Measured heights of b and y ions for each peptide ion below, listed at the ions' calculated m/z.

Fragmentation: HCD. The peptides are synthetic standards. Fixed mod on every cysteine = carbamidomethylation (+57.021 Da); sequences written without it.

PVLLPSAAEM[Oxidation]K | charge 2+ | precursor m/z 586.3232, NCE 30
147.113  13 "y1"
197.128  68 "b2"
294.148  8 "y2"
310.213  100 "b3"
375.179  7 "y7²⁺"
423.191  3 "y3"
423.297  29 "b4"
431.721  2 "y8²⁺"
494.228  2 "y4"
537.797  1 "y10²⁺"
652.297  4 "y6"
749.350  99 "y7"
862.434  18 "y8"
975.518  29 "y9"
1074.586  4 "y10"

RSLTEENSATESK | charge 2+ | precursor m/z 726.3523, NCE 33
147.113  32 "y1"
234.145  100 "y2"
363.187  19 "y3"
459.220  20 "b8²⁺"
464.235  24 "y4"
535.272  12 "y5"
545.262  10 "b10²⁺"
587.315  11 "b5"
622.304  6 "y6"
716.357  20 "b6"
736.347  9 "y7"
830.400  17 "b7"
917.432  22 "b8"
988.469  37 "b9"
1089.517  31 "b10"
1218.560  70 "b11"
1305.592  17 "b12"

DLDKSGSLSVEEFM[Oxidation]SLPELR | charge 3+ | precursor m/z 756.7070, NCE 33
175.119  28 "y1"
229.118  24 "b2"
257.653  6 "y4²⁺"
288.203  27 "y2"
514.298  100 "y4"
559.272  8 "b5"
616.294  5 "b6"
627.382  20 "y5"
714.414  49 "y6"
816.410  6 "b8"
861.450  27 "y7"
903.442  23 "b9"
1002.510  8 "b10"
1008.518  8 "y8"
1020.501  8 "y18²⁺"
1131.553  8 "b11"
1137.561  10 "y9"
1260.595  11 "b12"